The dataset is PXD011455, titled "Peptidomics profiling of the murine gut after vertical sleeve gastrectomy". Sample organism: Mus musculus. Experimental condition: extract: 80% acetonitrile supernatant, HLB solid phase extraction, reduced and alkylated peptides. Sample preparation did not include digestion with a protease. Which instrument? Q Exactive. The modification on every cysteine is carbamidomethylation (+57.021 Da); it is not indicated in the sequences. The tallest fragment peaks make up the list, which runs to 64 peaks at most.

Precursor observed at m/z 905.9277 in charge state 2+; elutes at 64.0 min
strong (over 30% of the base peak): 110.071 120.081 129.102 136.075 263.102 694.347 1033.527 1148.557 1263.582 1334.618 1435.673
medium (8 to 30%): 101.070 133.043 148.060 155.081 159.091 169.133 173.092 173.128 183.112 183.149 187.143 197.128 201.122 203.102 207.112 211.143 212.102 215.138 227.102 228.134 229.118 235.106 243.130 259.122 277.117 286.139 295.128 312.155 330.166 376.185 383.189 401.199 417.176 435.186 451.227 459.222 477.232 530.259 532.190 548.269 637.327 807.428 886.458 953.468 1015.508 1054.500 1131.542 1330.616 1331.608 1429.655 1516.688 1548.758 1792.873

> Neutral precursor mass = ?
Using (m/z − 1.00728) × 2, the mass is 1809.841 Da.

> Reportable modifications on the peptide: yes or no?
No, nothing to report.

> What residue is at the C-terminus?
That is glutamate (E).

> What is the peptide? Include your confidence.
FDITADDEPLGRVSFE, 99%

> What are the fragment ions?
148.060,y1
295.128,y2
637.327,y5
694.347,y6
807.428,y7
1033.527,y9
1148.557,y10
1263.582,y11
1334.618,y12
1435.673,y13
1548.758,y14
263.102,b2
376.185,b3
477.232,b4
548.269,b5
1330.616,b12
277.117,y2-H2O
1015.508,y9-H2O
459.222,b4-H2O
530.259,b5-H2O
235.106,a2
155.081,int TA-H2O
173.092,int TA
183.149,int PL-CO
187.143,int IT-CO
197.128,int IT-H2O
201.122,int DI-CO
211.143,int PL
215.138,int IT
227.102,int EP
229.118,int DI
312.155,int DIT-H2O
330.166,int DIT
401.199,int DITA
120.081,imm(F)

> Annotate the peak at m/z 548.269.
You are looking at b5 at m/z 548.269, which corresponds to the first 5 residues (FDITA), charge 1+.